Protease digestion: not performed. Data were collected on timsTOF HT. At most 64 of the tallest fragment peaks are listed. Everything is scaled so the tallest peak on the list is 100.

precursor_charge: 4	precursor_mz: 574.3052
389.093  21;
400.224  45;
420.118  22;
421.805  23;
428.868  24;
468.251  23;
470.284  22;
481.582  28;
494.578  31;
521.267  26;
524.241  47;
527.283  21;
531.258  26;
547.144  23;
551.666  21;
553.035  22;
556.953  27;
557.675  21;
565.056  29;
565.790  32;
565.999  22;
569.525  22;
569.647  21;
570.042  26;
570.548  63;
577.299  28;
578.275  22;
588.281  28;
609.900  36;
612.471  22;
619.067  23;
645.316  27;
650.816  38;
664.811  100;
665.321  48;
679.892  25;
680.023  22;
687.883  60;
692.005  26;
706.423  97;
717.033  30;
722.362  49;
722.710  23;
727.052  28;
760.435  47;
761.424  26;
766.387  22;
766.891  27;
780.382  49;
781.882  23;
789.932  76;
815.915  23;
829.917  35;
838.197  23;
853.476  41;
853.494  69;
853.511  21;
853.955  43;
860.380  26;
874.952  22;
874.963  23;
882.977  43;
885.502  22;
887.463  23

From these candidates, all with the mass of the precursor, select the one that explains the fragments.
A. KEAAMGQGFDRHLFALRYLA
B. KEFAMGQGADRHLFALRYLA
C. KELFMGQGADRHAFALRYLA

The answer is A, KEAAMGQGFDRHLFALRYLA.

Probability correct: 0.99
Labelled peaks: 400.224 (b_4); 531.258 (b_5); 569.647 (y_14+++); 570.042 (p-NH3++++); 588.281 (b_6); 664.811 (b_12++); 687.883 (y_11++); 706.423 (y_6); 722.710 (y_19+++); 761.424 (y_12++); 789.932 (y_13++); 853.494 (y_7); 853.955 (y_14++)